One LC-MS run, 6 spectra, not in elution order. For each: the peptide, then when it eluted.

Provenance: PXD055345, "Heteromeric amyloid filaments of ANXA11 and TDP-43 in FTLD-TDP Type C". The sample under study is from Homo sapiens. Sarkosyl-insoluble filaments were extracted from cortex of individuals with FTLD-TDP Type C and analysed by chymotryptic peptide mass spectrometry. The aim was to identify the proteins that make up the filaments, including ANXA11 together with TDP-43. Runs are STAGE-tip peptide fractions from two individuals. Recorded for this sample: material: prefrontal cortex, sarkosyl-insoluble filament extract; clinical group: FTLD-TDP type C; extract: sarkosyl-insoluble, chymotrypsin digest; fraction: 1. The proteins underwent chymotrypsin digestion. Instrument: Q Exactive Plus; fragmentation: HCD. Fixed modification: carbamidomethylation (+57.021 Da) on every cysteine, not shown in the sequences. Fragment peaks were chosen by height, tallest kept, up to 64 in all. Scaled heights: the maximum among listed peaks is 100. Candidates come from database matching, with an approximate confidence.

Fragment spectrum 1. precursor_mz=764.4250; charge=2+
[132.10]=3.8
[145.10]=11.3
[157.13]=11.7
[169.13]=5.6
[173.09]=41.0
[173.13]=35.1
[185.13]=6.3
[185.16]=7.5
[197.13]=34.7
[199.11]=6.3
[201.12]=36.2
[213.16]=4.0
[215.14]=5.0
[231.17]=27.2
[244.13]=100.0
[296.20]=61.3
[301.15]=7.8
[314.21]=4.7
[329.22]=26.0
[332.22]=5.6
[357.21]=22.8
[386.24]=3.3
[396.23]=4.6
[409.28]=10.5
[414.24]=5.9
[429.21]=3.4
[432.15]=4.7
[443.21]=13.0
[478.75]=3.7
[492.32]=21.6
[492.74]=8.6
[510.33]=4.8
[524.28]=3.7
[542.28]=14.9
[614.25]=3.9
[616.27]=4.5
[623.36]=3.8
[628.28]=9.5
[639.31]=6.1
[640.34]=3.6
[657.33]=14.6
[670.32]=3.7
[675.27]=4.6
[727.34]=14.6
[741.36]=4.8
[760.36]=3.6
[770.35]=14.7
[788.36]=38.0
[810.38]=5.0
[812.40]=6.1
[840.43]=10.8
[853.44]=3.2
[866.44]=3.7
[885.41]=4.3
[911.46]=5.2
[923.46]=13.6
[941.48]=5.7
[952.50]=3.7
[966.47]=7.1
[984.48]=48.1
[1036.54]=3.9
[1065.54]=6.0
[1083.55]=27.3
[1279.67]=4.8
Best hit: TAAIGGADMPVVITVL (high)
Assignments: 132.10 is y1 | 145.10 is a2 | 157.13 is AI-CO internal | 169.13 is PV-CO internal | 173.09 is b2 | 173.13 is TV-CO internal | 185.13 is AI internal | 197.13 is PV internal | 201.12 is TV internal | 213.16 is y2-H2O | 215.14 is IT internal | 231.17 is y2 | 244.13 is b3 | 296.20 is PVV internal | 314.21 is y3-H2O | 329.22 is a4 | 332.22 is y3 | 357.21 is b4 | 396.23 is b5-H2O | 409.28 is PVVI internal | 510.33 is PVVIT internal | 524.28 is b7-H2O | 639.31 is b8-H2O | 657.33 is b8 | 760.36 is a9 | 770.35 is b9-H2O | 788.36 is b9 | 885.41 is b10 | 966.47 is b11-H2O | 984.48 is b11 | 1065.54 is b12-H2O | 1083.55 is b12 | 1279.67 is b14-H2O
RT (min): 98.2

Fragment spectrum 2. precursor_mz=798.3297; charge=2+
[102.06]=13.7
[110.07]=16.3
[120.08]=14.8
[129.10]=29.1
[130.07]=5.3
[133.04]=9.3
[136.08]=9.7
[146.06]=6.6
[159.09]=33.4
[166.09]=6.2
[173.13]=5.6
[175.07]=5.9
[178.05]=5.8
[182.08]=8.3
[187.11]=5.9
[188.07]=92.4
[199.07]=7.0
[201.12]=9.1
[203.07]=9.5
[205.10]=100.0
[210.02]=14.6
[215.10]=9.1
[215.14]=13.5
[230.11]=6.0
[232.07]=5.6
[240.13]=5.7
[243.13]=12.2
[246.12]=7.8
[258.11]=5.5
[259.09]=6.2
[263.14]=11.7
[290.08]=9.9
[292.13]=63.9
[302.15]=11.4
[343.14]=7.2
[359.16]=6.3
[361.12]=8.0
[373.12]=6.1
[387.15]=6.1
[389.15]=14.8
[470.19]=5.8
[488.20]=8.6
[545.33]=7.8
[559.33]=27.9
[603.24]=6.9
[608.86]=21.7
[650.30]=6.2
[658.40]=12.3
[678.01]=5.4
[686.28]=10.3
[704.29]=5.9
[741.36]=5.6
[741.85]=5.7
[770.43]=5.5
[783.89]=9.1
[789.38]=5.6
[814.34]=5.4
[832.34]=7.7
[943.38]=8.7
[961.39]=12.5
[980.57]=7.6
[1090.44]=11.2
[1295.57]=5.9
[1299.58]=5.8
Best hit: ELACETQEEVDSW (high)
Assignments: 102.06 is a1 | 133.04 is imm. C(cam) | 159.09 is imm. W | 205.10 is y1 | 215.14 is a2 | 243.13 is b2 | 292.13 is y2 | 359.16 is ETQ internal | 361.12 is ACE internal | 387.15 is QEE internal | 389.15 is y3-H2O | 603.24 is b5 | 686.28 is b6-H2O | 704.29 is b6 | 814.34 is b7-H2O | 832.34 is b7 | 943.38 is b8-H2O | 961.39 is b8 | 1090.44 is b9
RT (min): 79.1

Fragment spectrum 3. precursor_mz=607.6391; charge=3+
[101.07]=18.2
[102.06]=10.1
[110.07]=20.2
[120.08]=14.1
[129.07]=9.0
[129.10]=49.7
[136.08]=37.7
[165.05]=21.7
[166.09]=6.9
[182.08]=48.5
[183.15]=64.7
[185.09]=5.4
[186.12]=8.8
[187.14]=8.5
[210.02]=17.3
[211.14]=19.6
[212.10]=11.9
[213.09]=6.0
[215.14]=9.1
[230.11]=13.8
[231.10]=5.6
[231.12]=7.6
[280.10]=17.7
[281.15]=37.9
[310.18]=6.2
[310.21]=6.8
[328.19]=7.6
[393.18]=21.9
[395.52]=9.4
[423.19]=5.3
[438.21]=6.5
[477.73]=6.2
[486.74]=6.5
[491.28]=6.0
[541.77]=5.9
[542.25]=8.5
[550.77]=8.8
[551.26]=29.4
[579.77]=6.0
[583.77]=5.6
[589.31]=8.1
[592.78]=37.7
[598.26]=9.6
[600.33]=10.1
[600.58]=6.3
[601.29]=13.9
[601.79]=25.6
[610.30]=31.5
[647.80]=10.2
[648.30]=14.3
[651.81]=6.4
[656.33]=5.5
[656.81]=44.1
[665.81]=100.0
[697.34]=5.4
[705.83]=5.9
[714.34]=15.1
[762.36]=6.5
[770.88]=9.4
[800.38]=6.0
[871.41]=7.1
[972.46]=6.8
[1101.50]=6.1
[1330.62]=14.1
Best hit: RKEEEQATETQPIVY (high)
Assignments: 101.07 is imm. Q | 102.06 is imm. E | 136.08 is imm. Y | 182.08 is y1 | 183.15 is PI-CO internal | 211.14 is PI internal | 212.10 is TQ-H2O internal | 213.09 is TE-H2O internal | 230.11 is TQ internal | 231.10 is TE internal | 281.15 is y2 | 310.21 is PIV internal | 477.73 is b8-H2O^2 | 486.74 is b8^2 | 491.28 is y4 | 542.25 is b9-H2O^2 | 551.26 is b9^2 | 592.78 is b10-H2O^2 | 601.79 is b10^2 | 656.81 is b11-H2O^2 | 665.81 is b11^2 | 705.83 is b12-NH3^2 | 714.34 is b12^2 | 762.36 is b13-NH3^2 | 770.88 is b13^2 | 800.38 is b6 | 871.41 is b7 | 972.46 is b8 | 1101.50 is b9 | 1330.62 is b11
RT (min): 40.8

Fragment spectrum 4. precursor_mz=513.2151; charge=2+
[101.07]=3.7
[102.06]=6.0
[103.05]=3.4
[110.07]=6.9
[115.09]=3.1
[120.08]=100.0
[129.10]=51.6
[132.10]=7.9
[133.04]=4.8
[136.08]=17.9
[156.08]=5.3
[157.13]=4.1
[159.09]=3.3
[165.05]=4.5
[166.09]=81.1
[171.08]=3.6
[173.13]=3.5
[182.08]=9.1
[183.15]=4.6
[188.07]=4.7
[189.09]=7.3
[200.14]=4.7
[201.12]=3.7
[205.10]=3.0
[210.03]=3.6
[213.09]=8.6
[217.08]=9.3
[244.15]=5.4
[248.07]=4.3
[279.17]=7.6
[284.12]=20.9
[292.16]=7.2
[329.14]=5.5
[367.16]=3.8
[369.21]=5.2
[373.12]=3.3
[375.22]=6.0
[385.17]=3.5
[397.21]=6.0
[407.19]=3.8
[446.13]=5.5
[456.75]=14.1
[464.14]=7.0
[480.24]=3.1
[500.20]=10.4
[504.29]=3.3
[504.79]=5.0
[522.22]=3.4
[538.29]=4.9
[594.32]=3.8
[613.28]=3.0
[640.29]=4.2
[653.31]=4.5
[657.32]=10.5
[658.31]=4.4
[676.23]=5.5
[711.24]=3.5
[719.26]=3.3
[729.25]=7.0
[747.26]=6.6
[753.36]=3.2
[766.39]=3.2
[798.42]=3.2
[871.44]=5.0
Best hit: TDSCPDALF (high)
Assignments: 120.08 is imm. F | 133.04 is imm. C(cam) | 166.09 is y1 | 189.09 is a2 | 213.09 is PD internal | 217.08 is b2 | 248.07 is SC internal | 279.17 is y2 | 284.12 is PDA internal | 373.12 is CPD internal | 397.21 is PDAL internal | 446.13 is b4-H2O | 464.14 is b4 | 676.23 is b6 | 719.26 is a7 | 729.25 is b7-H2O | 747.26 is b7
RT (min): 77.6

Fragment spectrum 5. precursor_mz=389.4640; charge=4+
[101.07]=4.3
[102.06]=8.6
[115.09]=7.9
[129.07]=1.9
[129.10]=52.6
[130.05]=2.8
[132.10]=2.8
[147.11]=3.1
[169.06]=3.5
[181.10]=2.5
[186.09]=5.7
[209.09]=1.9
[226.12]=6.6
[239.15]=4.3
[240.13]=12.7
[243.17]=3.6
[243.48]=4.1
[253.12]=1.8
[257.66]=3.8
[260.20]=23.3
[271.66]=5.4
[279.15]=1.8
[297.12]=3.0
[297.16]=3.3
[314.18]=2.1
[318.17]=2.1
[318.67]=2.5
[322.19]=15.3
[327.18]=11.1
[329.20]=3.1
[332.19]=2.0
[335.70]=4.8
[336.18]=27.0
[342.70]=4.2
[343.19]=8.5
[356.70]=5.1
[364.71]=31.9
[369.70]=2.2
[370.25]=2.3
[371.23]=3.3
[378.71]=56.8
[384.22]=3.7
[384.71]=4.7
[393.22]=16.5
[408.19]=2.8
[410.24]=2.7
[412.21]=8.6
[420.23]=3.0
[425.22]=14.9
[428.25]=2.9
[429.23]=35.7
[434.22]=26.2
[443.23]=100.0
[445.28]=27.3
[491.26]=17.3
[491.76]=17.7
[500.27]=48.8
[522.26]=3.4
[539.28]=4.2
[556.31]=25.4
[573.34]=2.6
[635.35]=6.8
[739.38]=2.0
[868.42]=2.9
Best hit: VDRRGTAEPQGQKL (high)
Assignments: 101.07 is imm. Q | 102.06 is imm. E | 132.10 is y1 | 186.09 is QG internal | 226.12 is PQ internal | 243.17 is y2-NH3 | 260.20 is y2 | 314.18 is GQK internal | 327.18 is y6-NH3^2 | 335.70 is y6^2 | 343.19 is b6^2 | 369.70 is b7-H2O^2 | 370.25 is y3-H2O | 371.23 is y3-NH3 | 378.71 is b7^2 | 428.25 is y4-NH3 | 434.22 is b8-H2O^2 | 443.23 is b8^2 | 445.28 is y4 | 491.76 is b9^2 | 556.31 is y5-NH3 | 573.34 is y5 | 739.38 is b7-NH3 | 868.42 is b8-NH3
RT (min): 16.0

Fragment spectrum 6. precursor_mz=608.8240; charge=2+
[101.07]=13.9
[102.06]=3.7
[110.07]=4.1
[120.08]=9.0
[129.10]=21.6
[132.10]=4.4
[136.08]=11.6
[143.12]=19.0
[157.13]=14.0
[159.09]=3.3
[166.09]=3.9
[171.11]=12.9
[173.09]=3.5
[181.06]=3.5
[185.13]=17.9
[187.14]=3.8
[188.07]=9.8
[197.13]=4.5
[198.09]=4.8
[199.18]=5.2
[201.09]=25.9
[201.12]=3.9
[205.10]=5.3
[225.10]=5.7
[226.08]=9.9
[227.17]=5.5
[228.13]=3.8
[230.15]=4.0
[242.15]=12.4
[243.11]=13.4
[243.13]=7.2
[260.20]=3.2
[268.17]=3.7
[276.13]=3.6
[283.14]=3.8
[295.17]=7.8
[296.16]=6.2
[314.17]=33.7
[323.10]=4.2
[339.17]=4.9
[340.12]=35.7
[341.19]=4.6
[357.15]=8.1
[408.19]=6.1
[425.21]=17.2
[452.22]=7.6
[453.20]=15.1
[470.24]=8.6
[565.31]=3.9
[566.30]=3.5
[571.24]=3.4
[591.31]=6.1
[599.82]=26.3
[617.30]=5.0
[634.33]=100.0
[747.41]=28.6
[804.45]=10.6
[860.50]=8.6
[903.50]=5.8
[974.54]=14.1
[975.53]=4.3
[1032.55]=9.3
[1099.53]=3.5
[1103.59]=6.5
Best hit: QNNLLPSRQF (high)
Assignments: 101.07 is a1 | 120.08 is imm. F | 166.09 is y1 | 199.18 is LL-CO internal | 225.10 is b2-H2O | 226.08 is b2-NH3 | 227.17 is LL internal | 228.13 is NL internal | 243.11 is b2 | 276.13 is y2-H2O | 340.12 is b3-NH3 | 341.19 is PSR internal | 357.15 is b3 | 452.22 is b4-H2O | 453.20 is b4-NH3 | 470.24 is b4 | 565.31 is b5-H2O | 566.30 is b5-NH3 | 599.82 is precursor-H2O^2 | 617.30 is y5-NH3 | 634.33 is y5 | 747.41 is y6 | 860.50 is y7 | 974.54 is y8
RT (min): 64.1